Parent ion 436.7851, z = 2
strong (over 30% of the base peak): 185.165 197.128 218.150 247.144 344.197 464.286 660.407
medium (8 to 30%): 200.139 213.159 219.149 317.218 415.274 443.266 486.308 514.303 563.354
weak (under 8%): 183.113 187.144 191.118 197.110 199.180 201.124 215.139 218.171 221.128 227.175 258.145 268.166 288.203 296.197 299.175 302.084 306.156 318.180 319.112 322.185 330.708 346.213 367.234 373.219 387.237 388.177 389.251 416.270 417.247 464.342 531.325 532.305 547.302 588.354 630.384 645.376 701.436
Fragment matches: 185.165 (a2), 197.128 (int PV), 200.139 (y2-18), 201.124 (y2-17), 213.159 (b2), 218.150 (y2), 219.149 (int VF-28), 247.144 (int VF), 317.218 (y3), 318.180 (int FVA), 330.708 (y6^2+), 344.197 (int PVF), 346.213 (int VFV), 417.247 (int VFVA), 443.266 (int PVFV), 464.286 (y4), 514.303 (int PVFVA), 563.354 (y5), 660.407 (y6)
Peptide candidates:
  VIPVFVAK [99%]
Mass error: +2.9 ppm
Matched intensity: 86%
Bonds covered: 5 of 7
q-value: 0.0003
Species: Leishmania mexicana
Measured neutral mass: 871.556 Da
Order taken from the database: V1-I2, A7-K8

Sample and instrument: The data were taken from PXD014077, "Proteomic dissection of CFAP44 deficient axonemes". Organism of origin: Leishmania mexicana MHOM/GT/2001/U1103. Promastigotes extracted with 1% octylglucoside, then 1M NaCl; flagellar skeletons purified by sucrose gradient centrifugation; FASP tryptic digestion; LC-MS/MS on Q Exactive; label-free quantitation (SINQ). Proteins were digested with trypsin. Precursors were fragmented using HCD; instrument: Q Exactive.